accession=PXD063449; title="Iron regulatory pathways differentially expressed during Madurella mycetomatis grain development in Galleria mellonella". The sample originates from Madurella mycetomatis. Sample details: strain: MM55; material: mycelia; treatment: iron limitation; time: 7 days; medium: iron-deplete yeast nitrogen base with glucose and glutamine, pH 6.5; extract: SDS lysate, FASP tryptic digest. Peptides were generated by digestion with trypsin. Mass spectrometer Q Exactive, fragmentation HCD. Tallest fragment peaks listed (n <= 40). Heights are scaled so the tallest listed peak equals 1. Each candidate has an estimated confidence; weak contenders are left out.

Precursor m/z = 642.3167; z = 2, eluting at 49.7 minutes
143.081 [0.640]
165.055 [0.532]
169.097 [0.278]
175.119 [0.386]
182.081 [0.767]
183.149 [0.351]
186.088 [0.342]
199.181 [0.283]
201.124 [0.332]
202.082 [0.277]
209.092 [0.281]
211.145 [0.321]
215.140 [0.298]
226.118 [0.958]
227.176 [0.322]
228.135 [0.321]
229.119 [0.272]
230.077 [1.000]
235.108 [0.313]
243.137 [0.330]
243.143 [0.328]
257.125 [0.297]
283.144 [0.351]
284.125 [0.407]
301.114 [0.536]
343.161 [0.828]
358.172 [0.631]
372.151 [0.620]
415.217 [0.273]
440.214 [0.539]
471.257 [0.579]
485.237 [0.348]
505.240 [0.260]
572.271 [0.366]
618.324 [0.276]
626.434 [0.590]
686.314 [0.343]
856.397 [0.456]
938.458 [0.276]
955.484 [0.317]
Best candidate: AANDLLNKDFY - confident, 99%
Molecular formula: C58H86N14O19
Bond coverage: 8 of 10
Protein's organism: Madurella mycetomatis
Order taken from the database: K8-D9
Peak labels: 143.08: b2 | 182.08: y1 | 257.13: b3 | 301.11: internal AND | 343.16: internal NDL | 358.17: internal NKD | 372.15: b4 | 471.26: internal LNKD | 485.24: b5 | 505.24: internal NKDF | 572.27: y4 | 686.31: y5 | 938.46: b9-NH3 | 955.48: b9